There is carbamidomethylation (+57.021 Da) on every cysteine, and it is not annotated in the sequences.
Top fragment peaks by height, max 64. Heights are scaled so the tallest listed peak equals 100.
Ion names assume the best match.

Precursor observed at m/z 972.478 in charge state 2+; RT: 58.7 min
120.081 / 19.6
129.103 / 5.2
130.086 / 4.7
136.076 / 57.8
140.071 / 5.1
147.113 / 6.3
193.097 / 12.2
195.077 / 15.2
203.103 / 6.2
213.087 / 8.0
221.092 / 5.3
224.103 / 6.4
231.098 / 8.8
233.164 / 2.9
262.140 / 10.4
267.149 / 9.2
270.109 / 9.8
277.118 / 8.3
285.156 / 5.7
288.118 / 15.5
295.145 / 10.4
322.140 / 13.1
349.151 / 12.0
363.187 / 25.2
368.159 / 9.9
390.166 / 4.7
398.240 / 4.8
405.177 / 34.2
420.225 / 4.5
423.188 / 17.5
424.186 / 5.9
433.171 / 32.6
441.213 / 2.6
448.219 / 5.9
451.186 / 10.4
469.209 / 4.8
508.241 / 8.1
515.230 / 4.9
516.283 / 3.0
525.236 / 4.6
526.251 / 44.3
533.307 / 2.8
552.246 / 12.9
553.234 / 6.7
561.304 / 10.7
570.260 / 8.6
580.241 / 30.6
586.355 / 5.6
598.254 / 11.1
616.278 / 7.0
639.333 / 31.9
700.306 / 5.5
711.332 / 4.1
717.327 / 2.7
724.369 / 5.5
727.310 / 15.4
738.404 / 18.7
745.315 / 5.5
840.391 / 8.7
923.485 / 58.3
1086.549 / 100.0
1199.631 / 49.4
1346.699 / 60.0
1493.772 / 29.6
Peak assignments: 120.081 is immonium F; 129.103 is y1-H2O; 130.086 is y1-NH3; 136.076 is immonium Y; 147.113 is y1; 193.097 is int(GY-CO); 203.103 is a2; 213.087 is b2-H2O; 221.092 is int(GY); 231.098 is b2; 262.140 is y2; 267.149 is int(FF-CO); 270.109 is b3-H2O; 285.156 is int(GQV); 288.118 is b3; 295.145 is int(FF); 322.140 is int(TGY); 349.151 is int(YGQ); 363.187 is y3; 368.159 is int(GYF); 398.240 is int(GQVL); 423.188 is a4; 433.171 is b4-H2O; 448.219 is int(YGQV); 451.186 is b4; 469.209 is int(TGYF); 508.241 is y4-H2O; 515.230 is int(GYFF); 526.251 is y4; 570.260 is a5; 580.241 is b5-H2O; 598.254 is b5; 639.333 is y5; 717.327 is a6; 727.310 is b6-H2O; 738.404 is y6; 745.315 is b6; 840.391 is b7-H2O; 923.485 is y8; 1086.549 is y9; 1199.631 is y10; 1346.699 is y11; 1493.772 is y12
Sequences that fit:
1. ETGYFFIYGQVLYTDK | firm
Modifications: none | Backbone bonds with an ion: 13 of 15 | Taxon: Homo sapiens | Neutral mass: 1942.941 Da | Order taken from the database: E1-T2, G9-Q10

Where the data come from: Material from Homo sapiens was analysed. Protease used: trypsin. Tandem mass spectra were obtained by HCD.